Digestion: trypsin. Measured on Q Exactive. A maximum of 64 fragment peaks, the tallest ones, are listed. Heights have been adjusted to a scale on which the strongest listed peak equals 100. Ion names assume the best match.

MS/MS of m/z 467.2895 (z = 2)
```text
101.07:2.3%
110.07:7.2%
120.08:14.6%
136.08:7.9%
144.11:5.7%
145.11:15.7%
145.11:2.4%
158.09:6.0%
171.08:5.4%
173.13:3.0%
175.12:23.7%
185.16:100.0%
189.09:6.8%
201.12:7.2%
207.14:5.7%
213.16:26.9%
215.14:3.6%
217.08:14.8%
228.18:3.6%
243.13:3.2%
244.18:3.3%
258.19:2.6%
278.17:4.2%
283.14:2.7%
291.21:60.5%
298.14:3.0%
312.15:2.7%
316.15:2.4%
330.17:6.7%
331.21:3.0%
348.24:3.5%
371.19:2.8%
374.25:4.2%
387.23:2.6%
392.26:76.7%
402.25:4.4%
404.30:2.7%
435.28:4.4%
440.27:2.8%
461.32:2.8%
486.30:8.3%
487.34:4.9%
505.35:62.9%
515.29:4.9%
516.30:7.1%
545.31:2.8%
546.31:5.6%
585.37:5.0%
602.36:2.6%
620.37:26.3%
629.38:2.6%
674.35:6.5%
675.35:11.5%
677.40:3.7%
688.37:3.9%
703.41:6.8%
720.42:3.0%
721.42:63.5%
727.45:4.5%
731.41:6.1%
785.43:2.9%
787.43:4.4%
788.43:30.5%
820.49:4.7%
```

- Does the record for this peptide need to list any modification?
  Yes, specifically an iTRAQ 4-plex tag on K7.

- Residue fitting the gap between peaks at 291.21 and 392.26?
  The separation is 101.05, consistent with threonine (T) at residue mass 101.05.

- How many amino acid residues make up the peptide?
  7 residues in total.

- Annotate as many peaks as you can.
  291.21 = y1 +K[iTRAQ4plex] | 392.26 = y2 +T | 505.35 = y3 +L | 620.37 = y4 +D | 721.42 = y5 +T | 820.49 = y6 +V | 213.16 = b2 +LV | 374.25 = y2-H2O | 487.34 = y3-H2O | 602.36 = y4-H2O | 703.41 = y5-H2O | 185.16 = a2 | 173.13 = internal VT-CO | 189.09 = internal TD-CO | 201.12 = internal VT | 215.14 = internal LT | 217.08 = internal TD | 298.14 = internal VTD-H2O | 312.15 = internal TDL-H2O | 316.15 = internal VTD | 330.17 = internal TDL | 145.11 = cleaved tag

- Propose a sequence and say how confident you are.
  LVTDLTK[iTRAQ4plex] (confidence 99%)

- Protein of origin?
  Albumin (ALB, P02769, Bos taurus), residues 257 to 263; it is shared, with other genes numbering 1.

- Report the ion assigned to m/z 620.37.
  m/z 620.37 = y4; the last 4 residues (DLTK), charge 1+.

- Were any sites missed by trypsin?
  Zero.